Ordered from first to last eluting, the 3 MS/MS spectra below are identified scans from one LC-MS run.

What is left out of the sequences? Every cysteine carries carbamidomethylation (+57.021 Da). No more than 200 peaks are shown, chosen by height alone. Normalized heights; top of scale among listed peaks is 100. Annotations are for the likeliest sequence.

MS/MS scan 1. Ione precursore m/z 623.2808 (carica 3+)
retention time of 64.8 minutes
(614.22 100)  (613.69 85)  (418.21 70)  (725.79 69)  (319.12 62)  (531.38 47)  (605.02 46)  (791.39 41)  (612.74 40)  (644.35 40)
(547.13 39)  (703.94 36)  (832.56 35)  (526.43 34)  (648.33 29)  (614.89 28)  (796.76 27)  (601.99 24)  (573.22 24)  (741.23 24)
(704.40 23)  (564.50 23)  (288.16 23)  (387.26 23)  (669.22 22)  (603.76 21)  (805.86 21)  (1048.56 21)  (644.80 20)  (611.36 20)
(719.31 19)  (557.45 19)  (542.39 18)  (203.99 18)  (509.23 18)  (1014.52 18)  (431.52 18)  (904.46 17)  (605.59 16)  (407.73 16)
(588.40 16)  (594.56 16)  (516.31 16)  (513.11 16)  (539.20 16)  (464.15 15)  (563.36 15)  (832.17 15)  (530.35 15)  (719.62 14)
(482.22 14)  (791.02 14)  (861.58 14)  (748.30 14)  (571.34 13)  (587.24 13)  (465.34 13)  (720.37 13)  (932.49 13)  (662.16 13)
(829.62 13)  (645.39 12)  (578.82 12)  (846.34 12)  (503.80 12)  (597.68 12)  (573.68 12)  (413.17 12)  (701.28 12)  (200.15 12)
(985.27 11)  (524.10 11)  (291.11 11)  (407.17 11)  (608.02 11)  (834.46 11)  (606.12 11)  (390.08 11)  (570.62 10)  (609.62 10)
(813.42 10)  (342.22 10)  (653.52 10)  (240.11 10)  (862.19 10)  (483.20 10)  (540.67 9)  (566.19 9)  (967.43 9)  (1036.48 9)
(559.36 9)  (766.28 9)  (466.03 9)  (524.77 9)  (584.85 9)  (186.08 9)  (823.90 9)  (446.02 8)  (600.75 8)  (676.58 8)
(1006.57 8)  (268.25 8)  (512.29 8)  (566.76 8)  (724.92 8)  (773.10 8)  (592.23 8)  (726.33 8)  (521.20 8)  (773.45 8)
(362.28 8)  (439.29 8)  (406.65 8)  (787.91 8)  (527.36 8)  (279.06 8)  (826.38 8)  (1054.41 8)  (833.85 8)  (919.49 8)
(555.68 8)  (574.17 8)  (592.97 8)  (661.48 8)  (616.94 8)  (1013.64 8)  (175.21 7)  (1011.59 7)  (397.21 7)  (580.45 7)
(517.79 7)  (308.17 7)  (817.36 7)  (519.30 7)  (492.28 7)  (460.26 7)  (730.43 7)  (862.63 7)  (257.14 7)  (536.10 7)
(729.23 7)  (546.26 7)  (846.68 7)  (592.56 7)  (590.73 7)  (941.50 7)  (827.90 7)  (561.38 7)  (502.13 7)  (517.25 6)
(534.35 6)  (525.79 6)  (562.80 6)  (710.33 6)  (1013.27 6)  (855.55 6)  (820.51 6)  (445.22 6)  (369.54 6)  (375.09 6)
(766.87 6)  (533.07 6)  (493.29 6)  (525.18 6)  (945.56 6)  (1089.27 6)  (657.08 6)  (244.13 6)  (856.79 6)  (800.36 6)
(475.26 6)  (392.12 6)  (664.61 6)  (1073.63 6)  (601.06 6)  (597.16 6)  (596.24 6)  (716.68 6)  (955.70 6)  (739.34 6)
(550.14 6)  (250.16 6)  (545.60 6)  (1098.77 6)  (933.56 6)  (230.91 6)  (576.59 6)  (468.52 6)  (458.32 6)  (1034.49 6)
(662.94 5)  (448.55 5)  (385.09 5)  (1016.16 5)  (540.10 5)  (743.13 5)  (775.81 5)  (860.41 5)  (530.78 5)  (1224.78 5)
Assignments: 186.08 y(2)-H2O | 240.11 b(3)-H2O | 319.12 y(3) | 418.21 y(4) | 460.26 y(8)^2 | 503.80 y(9)^2 | 531.38 y(5) | 539.20 b(10)^2 or y(10)^2 | 547.13 b(5) | 603.76 y(11)^2 or b(11)-H2O^2 | 612.74 b(11)^2 | 644.35 y(6) | 662.16 b(6) | 669.22 b(12)^2 | 725.79 b(13)^2 | 741.23 y(13)^2 | 791.39 y(7) | 805.86 y(14)^2 | 832.56 b(15)^2 | 861.58 b(16)^2 | 919.49 y(8) | 1006.57 y(9)
What it could be:
1. GTVECDEASQM[+15.9949]LIVDGK	near certain, 99%
Modified residues: oxidation on M11; Bond coverage: 13 of 16

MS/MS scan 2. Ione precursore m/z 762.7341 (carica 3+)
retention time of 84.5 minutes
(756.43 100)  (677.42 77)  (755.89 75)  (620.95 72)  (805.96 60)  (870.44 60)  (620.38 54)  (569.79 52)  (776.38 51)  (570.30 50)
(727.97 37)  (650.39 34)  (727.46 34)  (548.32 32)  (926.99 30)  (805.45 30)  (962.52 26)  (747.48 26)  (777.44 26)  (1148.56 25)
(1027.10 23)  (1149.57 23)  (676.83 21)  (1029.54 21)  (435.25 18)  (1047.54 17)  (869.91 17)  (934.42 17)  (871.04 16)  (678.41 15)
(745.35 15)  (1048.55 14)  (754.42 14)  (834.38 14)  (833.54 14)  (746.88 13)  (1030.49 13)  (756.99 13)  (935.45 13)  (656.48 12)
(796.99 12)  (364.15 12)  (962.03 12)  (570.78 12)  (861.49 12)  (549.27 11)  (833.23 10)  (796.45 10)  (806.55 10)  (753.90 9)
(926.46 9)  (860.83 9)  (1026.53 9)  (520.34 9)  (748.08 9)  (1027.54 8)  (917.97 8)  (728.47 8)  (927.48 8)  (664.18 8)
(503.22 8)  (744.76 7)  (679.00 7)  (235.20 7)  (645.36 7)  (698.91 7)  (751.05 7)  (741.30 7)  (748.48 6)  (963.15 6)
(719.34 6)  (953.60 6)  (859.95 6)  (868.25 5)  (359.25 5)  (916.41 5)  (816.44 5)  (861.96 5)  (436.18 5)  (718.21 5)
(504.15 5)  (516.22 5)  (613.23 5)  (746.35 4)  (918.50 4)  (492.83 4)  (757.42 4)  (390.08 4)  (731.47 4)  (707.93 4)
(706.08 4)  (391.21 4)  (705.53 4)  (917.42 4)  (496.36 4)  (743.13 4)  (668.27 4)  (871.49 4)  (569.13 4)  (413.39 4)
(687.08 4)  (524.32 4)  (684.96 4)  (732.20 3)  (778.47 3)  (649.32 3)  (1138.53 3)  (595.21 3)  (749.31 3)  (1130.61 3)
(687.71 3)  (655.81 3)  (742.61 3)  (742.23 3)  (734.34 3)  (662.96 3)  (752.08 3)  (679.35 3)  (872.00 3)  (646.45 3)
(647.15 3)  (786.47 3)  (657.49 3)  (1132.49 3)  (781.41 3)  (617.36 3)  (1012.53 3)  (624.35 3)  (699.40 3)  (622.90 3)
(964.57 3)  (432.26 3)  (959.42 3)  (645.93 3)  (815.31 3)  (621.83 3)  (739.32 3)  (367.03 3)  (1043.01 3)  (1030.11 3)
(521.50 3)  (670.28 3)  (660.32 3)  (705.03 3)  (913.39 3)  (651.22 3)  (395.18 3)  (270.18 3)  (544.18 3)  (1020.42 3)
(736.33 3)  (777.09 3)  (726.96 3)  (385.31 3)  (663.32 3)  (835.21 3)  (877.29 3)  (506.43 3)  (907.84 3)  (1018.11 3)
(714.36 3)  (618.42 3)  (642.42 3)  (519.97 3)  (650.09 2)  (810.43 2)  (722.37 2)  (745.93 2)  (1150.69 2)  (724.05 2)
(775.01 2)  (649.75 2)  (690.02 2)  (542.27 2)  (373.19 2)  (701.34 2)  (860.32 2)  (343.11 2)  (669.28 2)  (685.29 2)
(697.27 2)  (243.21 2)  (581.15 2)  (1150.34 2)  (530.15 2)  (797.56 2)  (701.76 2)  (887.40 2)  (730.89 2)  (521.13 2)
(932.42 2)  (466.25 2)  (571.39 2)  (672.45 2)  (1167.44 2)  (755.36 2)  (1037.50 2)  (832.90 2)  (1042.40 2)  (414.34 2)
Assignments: 235.20 b(2) | 359.25 y(3) | 364.15 b(3) | 435.25 b(4) | 436.18 b(4) isotope | 520.34 a(5) | 548.32 b(5) | 549.27 b(5) isotope | 569.79 y(11)^2 | 620.38 y(12)^2 | 656.48 y(6) | 657.49 y(6) isotope | 676.83 y(13)^2 | 727.46 y(14)^2 | 755.89 y(15)^2 | 776.38 b(7) | 805.45 y(16)^2 | 833.54 b(8) | 870.44 y(17)^2 | 926.99 y(18)^2 | 934.42 b(9) | 962.52 y(19)^2 | 1026.53 y(20)^2 | 1029.54 b(10)-H2O | 1047.54 b(10) | 1048.55 b(10) isotope | 1148.56 b(11) | 1149.57 b(11) isotope
What it could be:
1. AYEALEVGTLTPGAEKPAEALR	near certain, 99%
Modified residues: none; Bond coverage: 12 of 21

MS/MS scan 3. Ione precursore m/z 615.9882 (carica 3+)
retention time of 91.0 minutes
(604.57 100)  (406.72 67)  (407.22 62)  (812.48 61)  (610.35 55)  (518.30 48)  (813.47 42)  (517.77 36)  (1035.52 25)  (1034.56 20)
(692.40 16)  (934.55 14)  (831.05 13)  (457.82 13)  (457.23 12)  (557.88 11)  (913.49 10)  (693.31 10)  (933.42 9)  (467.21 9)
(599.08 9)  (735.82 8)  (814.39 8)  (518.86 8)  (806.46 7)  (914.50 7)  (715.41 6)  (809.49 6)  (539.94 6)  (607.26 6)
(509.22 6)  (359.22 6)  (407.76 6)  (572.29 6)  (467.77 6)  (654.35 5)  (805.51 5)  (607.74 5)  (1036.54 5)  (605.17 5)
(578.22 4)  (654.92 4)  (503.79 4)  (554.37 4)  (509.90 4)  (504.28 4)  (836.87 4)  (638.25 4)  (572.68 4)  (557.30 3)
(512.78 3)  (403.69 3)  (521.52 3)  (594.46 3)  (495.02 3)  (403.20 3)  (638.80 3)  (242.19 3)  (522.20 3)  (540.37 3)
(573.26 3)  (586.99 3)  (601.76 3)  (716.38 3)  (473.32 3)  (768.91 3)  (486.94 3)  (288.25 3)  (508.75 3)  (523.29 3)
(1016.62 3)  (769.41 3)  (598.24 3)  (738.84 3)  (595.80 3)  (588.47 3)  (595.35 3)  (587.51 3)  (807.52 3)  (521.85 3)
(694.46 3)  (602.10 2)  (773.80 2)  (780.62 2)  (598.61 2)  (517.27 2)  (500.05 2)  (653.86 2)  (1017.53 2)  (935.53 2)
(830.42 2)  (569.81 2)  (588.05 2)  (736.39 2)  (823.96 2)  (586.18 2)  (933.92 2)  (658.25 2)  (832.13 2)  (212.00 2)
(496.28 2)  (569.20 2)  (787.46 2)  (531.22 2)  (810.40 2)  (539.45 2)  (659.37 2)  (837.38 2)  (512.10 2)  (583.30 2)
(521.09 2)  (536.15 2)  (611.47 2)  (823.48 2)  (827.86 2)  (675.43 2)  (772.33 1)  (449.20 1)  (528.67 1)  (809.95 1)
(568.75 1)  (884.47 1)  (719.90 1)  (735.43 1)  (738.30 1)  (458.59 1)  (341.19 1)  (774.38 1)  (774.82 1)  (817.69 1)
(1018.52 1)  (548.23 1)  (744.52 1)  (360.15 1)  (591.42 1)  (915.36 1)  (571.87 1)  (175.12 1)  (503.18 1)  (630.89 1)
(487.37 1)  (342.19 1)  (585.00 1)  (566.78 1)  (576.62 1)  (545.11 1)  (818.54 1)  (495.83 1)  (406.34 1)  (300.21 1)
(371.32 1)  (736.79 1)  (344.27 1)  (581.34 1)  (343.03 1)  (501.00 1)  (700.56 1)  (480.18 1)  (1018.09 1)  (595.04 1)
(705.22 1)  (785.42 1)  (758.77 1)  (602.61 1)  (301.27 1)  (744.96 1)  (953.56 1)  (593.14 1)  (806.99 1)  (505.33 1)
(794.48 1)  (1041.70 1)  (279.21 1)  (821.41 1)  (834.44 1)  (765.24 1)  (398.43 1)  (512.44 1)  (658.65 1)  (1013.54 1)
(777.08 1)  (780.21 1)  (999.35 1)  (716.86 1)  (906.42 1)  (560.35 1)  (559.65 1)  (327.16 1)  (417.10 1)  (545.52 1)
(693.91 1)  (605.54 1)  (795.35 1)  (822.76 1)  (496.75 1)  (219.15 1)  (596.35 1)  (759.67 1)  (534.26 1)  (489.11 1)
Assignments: 288.25 y(2) | 406.72 y(8)^2 | 457.23 y(9)^2 | 467.21 b(8)^2 | 473.32 y(4) | 504.28 b(4)-H2O | 505.33 b(4)-H2O isotope | 517.77 b(9)^2 | 522.20 b(4) | 610.35 prec-H2O^3 | 692.40 b(6) | 715.41 y(7) | 716.38 y(7) isotope | 805.51 b(7) | 812.48 y(8) | 913.49 y(9) | 914.50 y(9) isotope | 933.42 b(8) | 1034.56 b(9)
What it could be:
1. NPFYAVIQTPGANNAIR	near certain, 99%
Modified residues: none; Bond coverage: 8 of 16

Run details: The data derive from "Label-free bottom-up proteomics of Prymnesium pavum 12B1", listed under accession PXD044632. In terms of species, the sample is from Prymnesium parvum. Sample conditions: strain: 12B1; material: lyophilized cell pellet; extract: tryptic peptides (urea/SDS lysate). Enzyme: trypsin. Spectra from Orbitrap Fusion, fragmentation method CID. The fragment scans are low resolution (about ±0.5 m/z).